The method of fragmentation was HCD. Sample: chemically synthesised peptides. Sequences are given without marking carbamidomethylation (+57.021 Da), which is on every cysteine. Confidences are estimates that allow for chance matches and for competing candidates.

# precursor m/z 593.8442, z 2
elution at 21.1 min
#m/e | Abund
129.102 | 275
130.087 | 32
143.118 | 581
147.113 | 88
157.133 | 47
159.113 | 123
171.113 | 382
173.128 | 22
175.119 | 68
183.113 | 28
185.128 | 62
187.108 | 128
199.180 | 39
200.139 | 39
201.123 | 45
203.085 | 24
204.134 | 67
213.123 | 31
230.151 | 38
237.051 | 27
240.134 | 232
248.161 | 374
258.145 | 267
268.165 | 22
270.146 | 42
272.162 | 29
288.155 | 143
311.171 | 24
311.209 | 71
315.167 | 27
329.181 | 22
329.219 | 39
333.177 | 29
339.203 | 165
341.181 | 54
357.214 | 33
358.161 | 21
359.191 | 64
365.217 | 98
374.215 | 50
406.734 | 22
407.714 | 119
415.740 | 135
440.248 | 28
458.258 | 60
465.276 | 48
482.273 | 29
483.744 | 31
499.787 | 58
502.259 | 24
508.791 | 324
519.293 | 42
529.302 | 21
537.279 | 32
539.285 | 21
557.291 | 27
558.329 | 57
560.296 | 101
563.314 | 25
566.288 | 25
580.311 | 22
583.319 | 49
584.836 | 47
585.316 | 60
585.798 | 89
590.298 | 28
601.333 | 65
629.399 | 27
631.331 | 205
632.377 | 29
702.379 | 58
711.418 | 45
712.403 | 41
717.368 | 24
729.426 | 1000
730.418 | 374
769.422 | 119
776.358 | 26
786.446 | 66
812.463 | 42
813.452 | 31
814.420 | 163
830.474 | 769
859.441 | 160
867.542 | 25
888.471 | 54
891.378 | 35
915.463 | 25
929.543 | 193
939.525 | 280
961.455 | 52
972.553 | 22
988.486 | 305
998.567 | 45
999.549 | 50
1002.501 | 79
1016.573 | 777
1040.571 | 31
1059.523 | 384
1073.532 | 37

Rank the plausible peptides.
AVSVTPIRDTK
Confidence in the match: 99%

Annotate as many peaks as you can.
y6 at 729.426; y9 at 1016.573; y7 at 830.474; a2 at 143.118; b2 at 171.113; y2 at 248.161; y9++ at 508.791; b9 at 939.525; y1-H2O at 129.102; b3 at 258.145; b3-H2O at 240.134; y8 at 929.543; b4-H2O at 339.203; internal-SVT at 288.155; y7++ at 415.740; internal-VS at 187.108; internal-VS-CO at 159.113; y6++ at 365.217; y1 at 147.113; b5 at 458.258; y9-H2O++ at 499.787; y10++ at 558.329; y9-NH3 at 999.549; internal-PIRDT at 583.319; y8++ at 465.276; prec-H2O++ at 584.836; internal-VT at 201.123; y9-H2O at 998.567; y6-H2O at 711.418; y7-H2O at 812.463; y4 at 519.293; internal-SVT-H2O at 270.146; y6-NH3 at 712.403; a4 at 329.219; a3 at 230.151; b4 at 357.214; y1-NH3 at 130.087; b10 at 1040.571; y7-NH3 at 813.452; internal-PIRD at 482.273; y5 at 632.377; internal-VT-H2O at 183.113; b5-H2O at 440.248; y4-NH3 at 502.259; internal-VT-CO at 173.128; y7-H2O++ at 406.734

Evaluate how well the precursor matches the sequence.
Taking 593.8431 as the calculated m/z, the error equals +1.8 ppm.

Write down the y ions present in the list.
y1, y2, y4, y5, y6, y7, y8, y9 and y10.

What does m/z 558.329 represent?
Identity of m/z 558.329: y10++ - the last 10 residues (VSVTPIRDTK), charge 2+.